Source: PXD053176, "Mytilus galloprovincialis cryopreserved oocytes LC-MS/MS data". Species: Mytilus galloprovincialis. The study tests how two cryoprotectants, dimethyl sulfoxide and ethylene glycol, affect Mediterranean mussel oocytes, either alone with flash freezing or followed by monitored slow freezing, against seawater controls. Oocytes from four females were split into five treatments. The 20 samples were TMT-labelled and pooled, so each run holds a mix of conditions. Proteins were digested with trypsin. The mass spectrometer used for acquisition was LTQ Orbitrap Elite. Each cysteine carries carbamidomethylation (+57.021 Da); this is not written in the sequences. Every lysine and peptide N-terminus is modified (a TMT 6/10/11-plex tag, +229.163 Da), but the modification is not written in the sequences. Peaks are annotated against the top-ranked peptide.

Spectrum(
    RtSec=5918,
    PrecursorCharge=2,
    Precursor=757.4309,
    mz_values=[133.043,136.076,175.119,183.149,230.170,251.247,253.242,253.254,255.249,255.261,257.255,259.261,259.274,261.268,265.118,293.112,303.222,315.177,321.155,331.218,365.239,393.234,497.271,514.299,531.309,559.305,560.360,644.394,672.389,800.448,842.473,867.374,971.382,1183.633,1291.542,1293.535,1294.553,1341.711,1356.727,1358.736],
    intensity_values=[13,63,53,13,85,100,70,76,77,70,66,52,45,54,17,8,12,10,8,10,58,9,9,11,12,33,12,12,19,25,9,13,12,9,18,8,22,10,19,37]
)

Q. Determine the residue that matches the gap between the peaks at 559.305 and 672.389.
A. The residue matching the gap of 113.084 is leucine or isoleucine (L/I), residue mass 113.084.

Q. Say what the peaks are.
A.
m/z 175.119: y1 +R
m/z 514.299: y4 +PIE
m/z 842.473: y7 +QLS
m/z 331.218: b1 +T
m/z 559.305: b3 +NN
m/z 672.389: b4 +I
m/z 800.448: b5 +Q
m/z 497.271: y4-17
m/z 303.222: a1
m/z 531.309: a3
m/z 644.394: a4
m/z 230.170: tag ion

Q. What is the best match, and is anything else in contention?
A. TNNIQLSPIER
Certainty: very high, 99%

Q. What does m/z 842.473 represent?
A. m/z 842.473, ion y7, the last 7 residues (QLSPIER), charge 1+.

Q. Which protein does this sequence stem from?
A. Ig-like domain-containing protein (MGAL_10B077175, A0A8B6EIJ7), residues 103 to 113.

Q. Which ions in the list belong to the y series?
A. y1, y4 and y7.

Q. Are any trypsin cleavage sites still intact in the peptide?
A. No, none.